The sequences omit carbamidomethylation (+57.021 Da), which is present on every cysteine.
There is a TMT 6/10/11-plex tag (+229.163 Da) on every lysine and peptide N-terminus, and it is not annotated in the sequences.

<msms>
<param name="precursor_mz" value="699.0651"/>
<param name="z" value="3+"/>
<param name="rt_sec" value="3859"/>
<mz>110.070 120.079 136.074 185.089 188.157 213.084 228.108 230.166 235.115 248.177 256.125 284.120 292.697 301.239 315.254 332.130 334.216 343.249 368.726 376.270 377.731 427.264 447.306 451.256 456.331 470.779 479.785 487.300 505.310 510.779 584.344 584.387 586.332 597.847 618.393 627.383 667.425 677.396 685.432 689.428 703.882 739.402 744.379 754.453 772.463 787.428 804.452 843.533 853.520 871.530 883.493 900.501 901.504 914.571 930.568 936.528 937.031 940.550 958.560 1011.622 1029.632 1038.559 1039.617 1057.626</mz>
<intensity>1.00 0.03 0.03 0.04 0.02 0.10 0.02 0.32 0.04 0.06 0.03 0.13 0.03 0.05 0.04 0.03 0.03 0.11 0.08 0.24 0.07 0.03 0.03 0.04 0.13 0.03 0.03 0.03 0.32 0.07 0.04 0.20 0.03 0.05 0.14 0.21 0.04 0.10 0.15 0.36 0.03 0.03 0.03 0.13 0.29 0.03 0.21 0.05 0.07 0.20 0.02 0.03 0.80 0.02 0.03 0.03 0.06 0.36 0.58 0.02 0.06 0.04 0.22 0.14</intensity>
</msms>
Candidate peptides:
1. LLQTSVSVHPDAIEK (near certain, 99%)
Molecular formula: C88[13C]8H161N21[15N]2O28
Precursor mass error: -17.0 ppm
Share of listed intensity explained: 85%
Observed mass: 2094.173 Da
Peak assignments:
  110.070 imm H
  185.089 internal PD-CO
  213.084 internal PD
  230.166 intact tag
  235.115 internal HP
  284.120 internal PDA
  315.254 a1+
  343.249 b1+
  376.270 y1+
  451.256 y6++
  456.331 b2+
  487.300 y2-H2O+
  505.310 y2+
  510.779 y7-H2O++
  584.387 b3+
  597.847 b9++
  618.393 y3+
  667.425 b4-H2O+
  685.432 b4+
  689.428 y4+
  703.882 b11++
  739.402 b12++
  754.453 b5-H2O+
  772.463 b5+
  787.428 y5-NH3+
  804.452 y5+
  843.533 a6+
  853.520 b6-H2O+
  871.530 b6+
  883.493 y6-H2O+
  901.504 y6+
  930.568 a7+
  940.550 b7-H2O+
  958.560 b7+
  1029.632 a8+
  1038.559 y7+
  1039.617 b8-H2O+
  1057.626 b8+

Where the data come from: In terms of species, the sample is from Mus musculus. Recorded for this sample: run type: fraction series; material: striatum; mixed conditions: vehicle + L-dopa and sitagliptin + L-dopa; fraction: fraction 05. The digestion used trypsin. Which instrument and fragmentation? Orbitrap Exploris 240 and HCD.